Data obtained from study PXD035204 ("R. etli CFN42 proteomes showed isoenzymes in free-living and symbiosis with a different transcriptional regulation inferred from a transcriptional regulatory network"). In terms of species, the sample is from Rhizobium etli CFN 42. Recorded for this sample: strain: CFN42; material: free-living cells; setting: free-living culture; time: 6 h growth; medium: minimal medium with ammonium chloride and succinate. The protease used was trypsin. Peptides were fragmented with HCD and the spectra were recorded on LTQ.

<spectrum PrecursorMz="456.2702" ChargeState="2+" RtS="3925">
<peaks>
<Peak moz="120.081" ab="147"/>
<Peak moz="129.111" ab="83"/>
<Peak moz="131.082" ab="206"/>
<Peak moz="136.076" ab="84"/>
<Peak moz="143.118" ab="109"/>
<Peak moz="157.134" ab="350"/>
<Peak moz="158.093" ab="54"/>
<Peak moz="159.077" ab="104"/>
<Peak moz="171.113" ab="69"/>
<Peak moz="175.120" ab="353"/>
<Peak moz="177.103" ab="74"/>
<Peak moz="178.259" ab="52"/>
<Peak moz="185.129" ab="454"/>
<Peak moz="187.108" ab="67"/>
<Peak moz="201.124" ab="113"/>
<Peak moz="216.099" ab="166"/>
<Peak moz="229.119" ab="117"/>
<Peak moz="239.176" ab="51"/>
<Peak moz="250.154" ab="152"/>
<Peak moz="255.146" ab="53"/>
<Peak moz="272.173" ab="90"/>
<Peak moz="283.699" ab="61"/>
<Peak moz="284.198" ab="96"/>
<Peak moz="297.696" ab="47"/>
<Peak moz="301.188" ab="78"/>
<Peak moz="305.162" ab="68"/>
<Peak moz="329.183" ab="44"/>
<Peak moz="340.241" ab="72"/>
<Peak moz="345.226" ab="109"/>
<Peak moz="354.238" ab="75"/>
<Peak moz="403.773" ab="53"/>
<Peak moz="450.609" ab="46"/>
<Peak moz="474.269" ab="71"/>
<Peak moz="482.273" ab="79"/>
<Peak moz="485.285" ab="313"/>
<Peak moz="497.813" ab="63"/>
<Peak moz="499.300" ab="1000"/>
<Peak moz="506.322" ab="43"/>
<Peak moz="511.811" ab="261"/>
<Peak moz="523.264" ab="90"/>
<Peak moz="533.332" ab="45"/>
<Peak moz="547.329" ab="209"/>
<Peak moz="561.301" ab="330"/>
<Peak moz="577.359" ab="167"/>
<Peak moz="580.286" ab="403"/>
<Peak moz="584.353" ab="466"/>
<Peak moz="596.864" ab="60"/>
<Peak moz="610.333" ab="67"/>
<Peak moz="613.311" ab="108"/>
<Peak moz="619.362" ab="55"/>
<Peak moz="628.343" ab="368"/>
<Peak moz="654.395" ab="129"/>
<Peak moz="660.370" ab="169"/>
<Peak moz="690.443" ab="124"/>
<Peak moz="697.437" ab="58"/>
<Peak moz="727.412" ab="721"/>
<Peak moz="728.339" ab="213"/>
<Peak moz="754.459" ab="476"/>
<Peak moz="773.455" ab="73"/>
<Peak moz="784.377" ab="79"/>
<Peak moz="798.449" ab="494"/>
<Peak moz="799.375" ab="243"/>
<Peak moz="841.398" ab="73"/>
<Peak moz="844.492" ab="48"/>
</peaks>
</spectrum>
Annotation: y(1) at 175.120, y(4) at 499.300, y(4)^2 at 250.154, y(5) at 628.343, y(6) at 727.412, y(7) at 798.449, b(2) at 185.129, b(3) at 284.198, y(1)-NH3 at 158.093, y(4)-NH3 at 482.273, y(5)-H2O at 610.333, a(2) at 157.134
Rank 1: IAVEPLNR
Certainty: 99%
Mods: none | Formula: C40H70N12O12 | Explained intensity: 39% | From protein: Epimerase protein (RHE_PF00382, Q2JYR4) | Organism: Rhizobium etli | Observed mass: 910.526 Da
Probable co-eluting peptide: RRPLALVSEAVR (3+), giving y(3) at 345.226, y(4) at 474.269, y(5) at 561.301, y(6) at 660.370, y(7) at 773.455, y(8) at 844.492